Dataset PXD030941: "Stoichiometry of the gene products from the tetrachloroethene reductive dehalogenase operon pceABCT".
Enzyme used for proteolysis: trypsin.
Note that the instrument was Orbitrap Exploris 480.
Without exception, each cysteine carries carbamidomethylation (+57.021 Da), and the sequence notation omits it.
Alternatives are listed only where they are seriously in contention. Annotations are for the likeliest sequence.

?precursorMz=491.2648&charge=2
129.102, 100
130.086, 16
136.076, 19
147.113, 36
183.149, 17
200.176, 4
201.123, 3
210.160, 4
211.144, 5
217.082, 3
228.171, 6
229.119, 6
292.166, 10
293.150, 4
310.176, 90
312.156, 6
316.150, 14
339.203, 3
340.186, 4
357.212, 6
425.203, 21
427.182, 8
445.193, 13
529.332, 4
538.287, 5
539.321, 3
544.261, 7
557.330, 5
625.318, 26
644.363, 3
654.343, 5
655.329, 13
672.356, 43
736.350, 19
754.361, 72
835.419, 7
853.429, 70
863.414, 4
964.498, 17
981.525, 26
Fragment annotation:
129.102: y1-H2O
310.176: y2
754.361: y6
853.429: y7
672.356: b6
147.113: y1
625.318: y5
981.525: p
425.203: y3
736.350: y6-H2O
136.076: imm(Y)
130.086: y1-NH3
316.150: internal VES
445.193: internal ESID
655.329: b6-NH3
292.166: y2-H2O
835.419: b7
229.119: internal VE
228.171: b2
357.212: b3
557.330: b5
654.343: b6-H2O
538.287: y4
211.144: b2-NH3
340.186: b3-NH3
529.332: a5
210.160: b2-H2O
293.150: y2-NH3
200.176: a2
644.363: a6
339.203: b3-H2O
217.082: internal ES
201.123: internal SI
539.321: b5-H2O
Ranked matches:
  KVESIDYK (very high, 99%)
Chemical formula: C44H72N10O15; Calculated monoisotopic mass: 980.5179 Da; Share of listed intensity explained: 92%; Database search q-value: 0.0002; Termini: one end was not made by the enzyme; Residues whose order the peaks leave open: none